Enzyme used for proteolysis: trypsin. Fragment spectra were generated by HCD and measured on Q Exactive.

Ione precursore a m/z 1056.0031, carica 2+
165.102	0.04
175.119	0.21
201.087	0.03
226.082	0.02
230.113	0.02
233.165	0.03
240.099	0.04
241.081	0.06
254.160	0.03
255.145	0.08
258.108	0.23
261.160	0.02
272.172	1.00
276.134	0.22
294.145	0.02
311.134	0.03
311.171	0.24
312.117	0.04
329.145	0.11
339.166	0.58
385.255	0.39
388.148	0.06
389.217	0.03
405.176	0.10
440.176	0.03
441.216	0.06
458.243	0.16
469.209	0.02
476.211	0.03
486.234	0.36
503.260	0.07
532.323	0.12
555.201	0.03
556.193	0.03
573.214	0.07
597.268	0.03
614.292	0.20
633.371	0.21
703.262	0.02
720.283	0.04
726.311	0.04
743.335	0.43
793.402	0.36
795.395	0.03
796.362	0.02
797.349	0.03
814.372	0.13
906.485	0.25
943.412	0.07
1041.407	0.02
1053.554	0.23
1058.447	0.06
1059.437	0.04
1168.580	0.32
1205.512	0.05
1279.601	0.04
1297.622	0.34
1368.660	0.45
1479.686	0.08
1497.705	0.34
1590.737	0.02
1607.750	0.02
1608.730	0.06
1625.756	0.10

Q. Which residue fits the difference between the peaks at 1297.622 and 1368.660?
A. Delta = 71.038; match: alanine (A) (residue mass 71.037).

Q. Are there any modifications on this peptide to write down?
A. Yes. Mods: cyclisation to pyroglutamate on the N-terminus and carbamidomethylation on C12.

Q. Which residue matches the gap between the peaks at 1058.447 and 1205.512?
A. The gap comes to 147.065. The residue that fits is phenylalanine (F), residue mass 147.068.

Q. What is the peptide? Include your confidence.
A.
#1 [-17.0265]-QNLFQEAEDFLC[+57.0215]TFLPR	very strong

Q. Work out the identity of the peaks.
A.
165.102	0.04 n/a
175.119	0.21 y(1)
201.087	0.03 internal-EA
226.082	0.02 b(2)
230.113	0.02 internal-QE-CO
233.165	0.03 internal-LF-CO
240.099	0.04 internal-QE-H2O
241.081	0.06 n/a
254.160	0.03 y(2)-H2O
255.145	0.08 y(2)-NH3
258.108	0.23 internal-QE
261.160	0.02 internal-LF
272.172	1.00 y(2)
276.134	0.22 internal-FQ
294.145	0.02 n/a
311.134	0.03 internal-QEA-H2O
311.171	0.24 a(3)
312.117	0.04 n/a
329.145	0.11 internal-QEA
339.166	0.58 b(3)
385.255	0.39 y(3)
388.148	0.06 n/a
389.217	0.03 internal-LFQ
405.176	0.10 internal-FQE
440.176	0.03 n/a
441.216	0.06 n/a
458.243	0.16 a(4)
469.209	0.02 b(4)-NH3
476.211	0.03 internal-FQEA
486.234	0.36 b(4)
503.260	0.07 internal-NLFQ
532.323	0.12 y(4)
555.201	0.03 n/a
556.193	0.03 n/a
573.214	0.07 n/a
597.268	0.03 b(5)-NH3
614.292	0.20 b(5)
633.371	0.21 y(5)
703.262	0.02 n/a
720.283	0.04 n/a
726.311	0.04 b(6)-NH3
743.335	0.43 b(6)
793.402	0.36 y(6)
795.395	0.03 n/a
796.362	0.02 b(7)-H2O
797.349	0.03 b(7)-NH3
814.372	0.13 b(7)
906.485	0.25 y(7)
943.412	0.07 b(8)
1041.407	0.02 b(9)-NH3
1053.554	0.23 y(8)
1058.447	0.06 b(9)
1059.437	0.04 n/a
1168.580	0.32 y(9)
1205.512	0.05 b(10)
1279.601	0.04 y(10)-H2O
1297.622	0.34 y(10)
1368.660	0.45 y(11)
1479.686	0.08 y(12)-H2O
1497.705	0.34 y(12)
1590.737	0.02 n/a
1607.750	0.02 y(13)-H2O
1608.730	0.06 y(13)-NH3
1625.756	0.10 y(13)